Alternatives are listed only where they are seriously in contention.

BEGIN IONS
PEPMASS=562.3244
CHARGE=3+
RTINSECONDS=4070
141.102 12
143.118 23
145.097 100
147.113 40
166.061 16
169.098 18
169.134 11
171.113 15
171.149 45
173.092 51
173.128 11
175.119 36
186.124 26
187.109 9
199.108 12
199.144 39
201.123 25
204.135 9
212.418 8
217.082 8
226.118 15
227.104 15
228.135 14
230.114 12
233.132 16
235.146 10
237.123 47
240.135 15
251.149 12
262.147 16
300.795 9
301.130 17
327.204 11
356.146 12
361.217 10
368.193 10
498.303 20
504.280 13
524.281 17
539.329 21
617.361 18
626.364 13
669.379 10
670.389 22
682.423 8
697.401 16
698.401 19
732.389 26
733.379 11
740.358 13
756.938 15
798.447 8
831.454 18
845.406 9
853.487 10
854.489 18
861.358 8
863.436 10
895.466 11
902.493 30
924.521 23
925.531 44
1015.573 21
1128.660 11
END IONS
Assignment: TAGAAK[+57.0215]IIAVDINKDK
Conf.: fair, 70%
Alternative assignments: other, speculative, 30%
Measured neutral mass: 1683.951 Da
Peaks accounted for: 147.113 y1 | 504.280 y4 | 617.361 y5 | 732.389 y6 | 831.454 y7 | 902.493 y8 | 1015.573 y9 | 1128.660 y10 | 756.938 y14++ | 173.092 b2 | 230.114 b3 | 670.389 b7 | 187.109 y3-NH3++ | 145.097 a2

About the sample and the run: Organism(s): Rattus norvegicus. Sample details: strain: Sprague-Dawley; material: liver; treatment: disulfiram; dose: 100 mg/kg body weight; medium: standard diet; time: 12 weeks. Digest: trypsin. Instrument: Q Exactive (fragmentation by HCD).